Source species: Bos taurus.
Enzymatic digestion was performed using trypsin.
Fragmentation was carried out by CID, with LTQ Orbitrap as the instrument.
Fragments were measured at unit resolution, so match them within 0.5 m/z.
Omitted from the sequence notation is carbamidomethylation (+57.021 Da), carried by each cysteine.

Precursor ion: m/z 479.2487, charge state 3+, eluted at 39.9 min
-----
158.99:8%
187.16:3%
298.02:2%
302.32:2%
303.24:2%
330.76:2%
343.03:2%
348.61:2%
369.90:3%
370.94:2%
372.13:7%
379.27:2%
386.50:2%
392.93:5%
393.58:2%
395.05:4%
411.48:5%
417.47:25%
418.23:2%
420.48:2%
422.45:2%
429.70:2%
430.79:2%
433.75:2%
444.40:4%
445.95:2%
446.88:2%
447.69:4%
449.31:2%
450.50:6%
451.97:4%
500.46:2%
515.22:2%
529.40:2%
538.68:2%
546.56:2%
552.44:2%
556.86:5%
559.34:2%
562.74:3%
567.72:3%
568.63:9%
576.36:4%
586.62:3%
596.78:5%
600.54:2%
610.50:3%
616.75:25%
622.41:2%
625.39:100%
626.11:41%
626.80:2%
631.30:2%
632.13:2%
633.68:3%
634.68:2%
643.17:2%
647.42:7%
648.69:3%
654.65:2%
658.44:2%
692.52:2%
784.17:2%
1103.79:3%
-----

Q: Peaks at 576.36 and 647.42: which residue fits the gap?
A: It works out to 71.06, which fits alanine (A) (residue mass 71.04).

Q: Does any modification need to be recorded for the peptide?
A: No modifications to list.

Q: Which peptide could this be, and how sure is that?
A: SVGGHTLHAGSEGVK
Confidence in the match: very strong, 99%
Other contenders: none close

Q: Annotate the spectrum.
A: 158.99 (a2+); 187.16 (b2+); 392.93 (y8++); 417.47 (y13+++); 568.63 (y11++); 576.36 (y6+); 596.78 (y12++); 616.75 (y13-H2O++ or y13-NH3++); 625.39 (y13++); 647.42 (y7+)

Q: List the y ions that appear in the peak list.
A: y6, y7, y8, y11, y12 and y13.

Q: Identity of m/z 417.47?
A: m/z: 417.47 | Ion: y13+++ | Description: the last 13 residues (GGHTLHAGSEGVK), charge 3+

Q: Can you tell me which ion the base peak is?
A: At m/z 625.39 the ion is y13++, which denotes the last 13 residues (GGHTLHAGSEGVK), charge 2+.